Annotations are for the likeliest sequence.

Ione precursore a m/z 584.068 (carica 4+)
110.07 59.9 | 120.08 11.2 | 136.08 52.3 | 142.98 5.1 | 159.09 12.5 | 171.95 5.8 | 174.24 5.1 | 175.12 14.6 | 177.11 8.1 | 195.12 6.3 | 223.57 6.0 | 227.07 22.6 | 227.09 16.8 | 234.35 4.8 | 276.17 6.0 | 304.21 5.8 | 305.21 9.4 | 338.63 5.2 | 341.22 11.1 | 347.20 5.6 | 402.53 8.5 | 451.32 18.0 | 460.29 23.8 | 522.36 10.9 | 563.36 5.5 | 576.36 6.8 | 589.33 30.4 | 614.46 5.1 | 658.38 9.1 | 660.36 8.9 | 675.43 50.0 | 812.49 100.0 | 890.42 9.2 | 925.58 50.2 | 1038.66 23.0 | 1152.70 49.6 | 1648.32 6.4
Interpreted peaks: 110.07 [imm H] | 136.08 [imm Y] | 175.12 [y1] | 276.17 [y2] | 305.21 [tag ion] | 341.22 [int(LIN)] | 347.20 [y3] | 460.29 [y4] | 576.36 [b3] | 589.33 [y5] | 658.38 [b9 2+] | 660.36 [y6] | 675.43 [b4] | 812.49 [b5] | 890.42 [y8] | 925.58 [b6] | 1038.66 [b7] | 1152.70 [b8]
Peptide: (tmtpro)-SAIVHLINYQDDAELATR (0.99)
Matched intensity: 75% | Backbone bonds with an ion: 14 of 17 | Source protein: Junction plakoglobin (Jup, Q6P0K8) | Precursor neutral mass: 2332.243 Da | Order taken from the database: S1-I3

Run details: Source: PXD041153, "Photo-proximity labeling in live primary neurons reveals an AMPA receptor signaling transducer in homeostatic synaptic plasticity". Source organism: Rattus norvegicus. Experimental condition: material: primary neurons. Proteolysis: trypsin. Acquisition instrument: Orbitrap Exploris 480. Peaks come from MaxQuant's processed lists, in which most multiply charged fragments are given as 1+.